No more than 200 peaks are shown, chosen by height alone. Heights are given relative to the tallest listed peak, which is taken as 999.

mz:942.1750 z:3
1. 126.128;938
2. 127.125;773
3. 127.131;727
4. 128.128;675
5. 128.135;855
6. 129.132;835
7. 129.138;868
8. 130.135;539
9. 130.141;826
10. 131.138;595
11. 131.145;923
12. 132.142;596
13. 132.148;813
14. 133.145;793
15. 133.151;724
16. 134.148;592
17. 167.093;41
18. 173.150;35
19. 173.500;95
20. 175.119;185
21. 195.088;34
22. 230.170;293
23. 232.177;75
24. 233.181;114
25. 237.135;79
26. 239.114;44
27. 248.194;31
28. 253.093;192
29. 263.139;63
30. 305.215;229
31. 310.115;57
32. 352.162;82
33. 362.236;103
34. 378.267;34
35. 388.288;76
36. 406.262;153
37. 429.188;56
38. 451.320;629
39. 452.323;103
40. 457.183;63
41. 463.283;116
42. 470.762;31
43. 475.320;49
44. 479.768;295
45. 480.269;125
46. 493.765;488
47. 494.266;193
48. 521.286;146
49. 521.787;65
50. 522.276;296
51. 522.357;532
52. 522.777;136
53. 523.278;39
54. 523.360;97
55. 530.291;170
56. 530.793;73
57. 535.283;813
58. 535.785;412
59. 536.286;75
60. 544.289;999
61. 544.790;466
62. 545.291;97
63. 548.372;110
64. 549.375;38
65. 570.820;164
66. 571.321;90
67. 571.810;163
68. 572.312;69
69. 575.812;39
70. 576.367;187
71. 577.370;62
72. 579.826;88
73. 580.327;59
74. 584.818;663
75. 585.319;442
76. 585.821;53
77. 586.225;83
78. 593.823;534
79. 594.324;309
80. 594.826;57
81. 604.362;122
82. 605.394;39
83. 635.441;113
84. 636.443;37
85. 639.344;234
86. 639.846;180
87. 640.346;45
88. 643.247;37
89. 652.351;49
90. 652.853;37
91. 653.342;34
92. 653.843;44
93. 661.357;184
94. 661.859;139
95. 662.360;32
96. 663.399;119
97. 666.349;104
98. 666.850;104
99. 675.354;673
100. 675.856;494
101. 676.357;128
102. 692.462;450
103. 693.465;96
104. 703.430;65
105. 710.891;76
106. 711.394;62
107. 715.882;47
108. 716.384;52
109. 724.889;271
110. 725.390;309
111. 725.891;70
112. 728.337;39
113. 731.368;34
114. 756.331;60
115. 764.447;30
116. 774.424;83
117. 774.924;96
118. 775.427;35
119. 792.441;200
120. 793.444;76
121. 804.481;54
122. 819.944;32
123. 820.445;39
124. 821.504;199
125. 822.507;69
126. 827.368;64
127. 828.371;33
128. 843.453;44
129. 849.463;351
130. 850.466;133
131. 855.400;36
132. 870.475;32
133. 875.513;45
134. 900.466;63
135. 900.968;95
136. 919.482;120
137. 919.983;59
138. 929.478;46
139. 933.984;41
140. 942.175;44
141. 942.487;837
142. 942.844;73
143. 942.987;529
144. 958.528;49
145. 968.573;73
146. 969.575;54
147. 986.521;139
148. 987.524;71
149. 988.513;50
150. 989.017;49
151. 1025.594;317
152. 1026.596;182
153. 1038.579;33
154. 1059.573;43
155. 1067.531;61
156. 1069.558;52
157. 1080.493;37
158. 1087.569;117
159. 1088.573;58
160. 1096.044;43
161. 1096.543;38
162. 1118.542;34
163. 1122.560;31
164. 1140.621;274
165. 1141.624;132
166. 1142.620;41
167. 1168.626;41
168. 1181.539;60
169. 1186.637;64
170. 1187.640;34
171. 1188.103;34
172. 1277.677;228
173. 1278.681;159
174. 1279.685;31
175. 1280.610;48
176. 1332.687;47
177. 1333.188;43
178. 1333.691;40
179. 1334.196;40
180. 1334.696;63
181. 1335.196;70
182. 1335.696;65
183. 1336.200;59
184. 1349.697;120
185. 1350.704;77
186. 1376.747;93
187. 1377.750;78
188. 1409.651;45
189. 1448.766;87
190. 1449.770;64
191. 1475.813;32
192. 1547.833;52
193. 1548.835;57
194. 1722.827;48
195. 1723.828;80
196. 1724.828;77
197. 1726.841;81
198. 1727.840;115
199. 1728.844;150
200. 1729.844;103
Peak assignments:
- 451.320: y1 +K(tmtpro)
- 522.357: y2 +A
- 635.441: y3 +L
- 692.462: y4 +G
- 821.504: y5 +E
- 968.573: y6 +F
- 1025.594: y7 +G
- 1140.621: y8 +D
- 570.820: y8^2
- 1277.677: y9 +H
- 639.344: y9^2
- 1376.747: y10 +V
- 1475.813: y11 +V
- 819.944: y12^2 +Y
- 406.262: b1 +(tmtpro)-T
- 463.283: b2 +G
- 576.367: b3 +I
- 663.399: b4 +S
- 792.441: b5 +E
- 849.463: b6 +G
- 986.521: b7 +H
- 493.765: b7^2
- 1087.569: b8 +T
- 544.289: b8^2
- 1186.637: b9 +V
- 593.823: b9^2
- 1349.697: b10 +Y
- 675.354: b10^2
- 1448.766: b11 +V
- 724.889: b11^2
- 1547.833: b12 +V
- 774.424: b12^2
- 900.466: b14^2 +HD
- 804.481: y5-NH3
- 1069.558: b8-H2O
- 535.283: b8-H2O^2
- 1168.626: b9-H2O
- 584.818: b9-H2O^2
- 666.349: b10-H2O^2
- 715.882: b11-H2O^2
- 378.267: a1
- 548.372: a3
- 764.447: a5
- 958.528: a7
- 1059.573: a8
- 942.175: p^3
- 167.093: int. GH-CO
- 195.088: int. GH
- 237.135: int. VH
- 239.114: int. HT
- 253.093: int. HD
- 263.139: int. VY
- 310.115: int. HDG
- 352.162: int. VHD
- 457.183: int. HDGF
- 305.215: tag ion
- 126.128: reporter
- 127.125: reporter
- 127.131: reporter
- 128.128: reporter
- 128.135: reporter
- 129.132: reporter
- 129.138: reporter
- 130.135: reporter
- 130.141: reporter
- 131.138: reporter
- 131.145: reporter
- 132.142: reporter
- 132.148: reporter
- 133.145: reporter
- 133.151: reporter
- 134.148: reporter
- 452.323: y1 M+1
- 494.266: b7^2 M+1
- 523.360: y2 M+1
- 535.785: b8-H2O^2 M+1
- 536.286: b8-H2O^2 M+2
- 544.790: b8^2 M+1
- 545.291: b8^2 M+2
- 549.375: a3 M+1
- 571.321: y8^2 M+1
- 577.370: b3 M+1
- 585.319: b9-H2O^2 M+1
- 585.821: b9-H2O^2 M+2
- 594.324: b9^2 M+1
- 594.826: b9^2 M+2
- 636.443: y3 M+1
- 639.846: y9^2 M+1
- 640.346: y9^2 M+2
- 666.850: b10-H2O^2 M+1
- 675.856: b10^2 M+1
- 676.357: b10^2 M+2
- 693.465: y4 M+1
- 716.384: b11-H2O^2 M+1
- 725.390: b11^2 M+1
- 725.891: b11^2 M+2
- 774.924: b12^2 M+1
- 775.427: b12^2 M+2
- 793.444: b5 M+1
- 820.445: y12^2 M+1
- 822.507: y5 M+1
- 850.466: b6 M+1
- 900.968: b14^2 M+1
- 969.575: y6 M+1
- 987.524: b7 M+1
- 1026.596: y7 M+1
- 1088.573: b8 M+1
- 1141.624: y8 M+1
- 1142.620: y8 M+2
- 1187.640: b9 M+1
- 1278.681: y9 M+1
- 1279.685: y9 M+2
- 1350.704: b10 M+1
- 1377.750: y10 M+1
- 1449.770: b11 M+1
- 1548.835: b12 M+1
Proposed peptide: (tmtpro)-TGISEGHTVYVVHDGFEGLAK(tmtpro) (confidence 0.99)
Modified residues: a TMTpro tag on the N-terminus and a TMTpro tag on K21
Calculated monoisotopic mass: 2823.5052 Da
Precursor mass error: -0.7 ppm
Backbone bonds with an ion: 20 of 20
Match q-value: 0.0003
Source protein: ATP-dependent 6-phosphofructokinase, liver type (Pfkl, P30835)
Location: 424-444
Taxon: Rattus norvegicus
Observed mass: 2823.503 Da
Order taken from the database: none

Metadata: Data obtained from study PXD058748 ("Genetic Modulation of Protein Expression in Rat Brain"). Biological source: Rattus norvegicus. Recorded for this sample: material: whole brain. The digest was prepared with trypsin. The fragmentation method was HCD, and the measurements were made on Orbitrap Fusion.